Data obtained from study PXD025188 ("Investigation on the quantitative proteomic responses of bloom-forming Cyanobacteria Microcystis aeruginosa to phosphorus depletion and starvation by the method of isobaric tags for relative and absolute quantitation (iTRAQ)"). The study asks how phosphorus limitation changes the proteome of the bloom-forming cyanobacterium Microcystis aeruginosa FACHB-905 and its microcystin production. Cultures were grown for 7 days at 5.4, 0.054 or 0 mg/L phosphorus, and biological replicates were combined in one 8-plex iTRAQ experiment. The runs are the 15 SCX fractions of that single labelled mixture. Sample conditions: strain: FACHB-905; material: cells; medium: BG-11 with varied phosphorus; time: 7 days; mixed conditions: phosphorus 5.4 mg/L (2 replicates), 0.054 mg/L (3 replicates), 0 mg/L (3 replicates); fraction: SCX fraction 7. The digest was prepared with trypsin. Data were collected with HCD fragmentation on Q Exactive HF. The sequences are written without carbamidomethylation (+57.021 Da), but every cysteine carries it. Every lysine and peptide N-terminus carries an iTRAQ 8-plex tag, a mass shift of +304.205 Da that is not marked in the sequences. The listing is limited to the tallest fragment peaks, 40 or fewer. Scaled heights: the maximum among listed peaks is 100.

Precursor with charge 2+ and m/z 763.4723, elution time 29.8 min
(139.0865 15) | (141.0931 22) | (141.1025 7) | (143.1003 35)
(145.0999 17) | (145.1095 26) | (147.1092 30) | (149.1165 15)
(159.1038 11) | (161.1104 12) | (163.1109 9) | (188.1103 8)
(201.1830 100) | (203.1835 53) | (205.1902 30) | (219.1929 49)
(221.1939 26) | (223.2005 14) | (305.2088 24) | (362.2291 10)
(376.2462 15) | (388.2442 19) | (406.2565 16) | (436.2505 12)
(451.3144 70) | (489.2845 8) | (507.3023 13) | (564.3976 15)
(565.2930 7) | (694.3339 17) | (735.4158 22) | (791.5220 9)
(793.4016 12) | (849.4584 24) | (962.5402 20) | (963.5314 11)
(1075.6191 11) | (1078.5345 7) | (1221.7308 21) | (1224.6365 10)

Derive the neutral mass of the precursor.
With 1.00728 as the proton mass, (m/z − 1.00728) × 2 = 1524.930 Da.

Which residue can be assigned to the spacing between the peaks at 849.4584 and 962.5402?
Gap of 113.0818 observed, consistent with residue mass 113.0841 for leucine or isoleucine (L/I).

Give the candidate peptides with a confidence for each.
TTIDNLLK
P(correct): 99%
Could also be: nothing close

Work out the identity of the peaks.
m/z 305.2088: tag ion
m/z 406.2565: b1
m/z 451.3144: y1
m/z 507.3023: b2
m/z 564.3976: y2
m/z 735.4158: b4
m/z 791.5220: y4
m/z 849.4584: b5
m/z 962.5402: b6
m/z 1075.6191: b7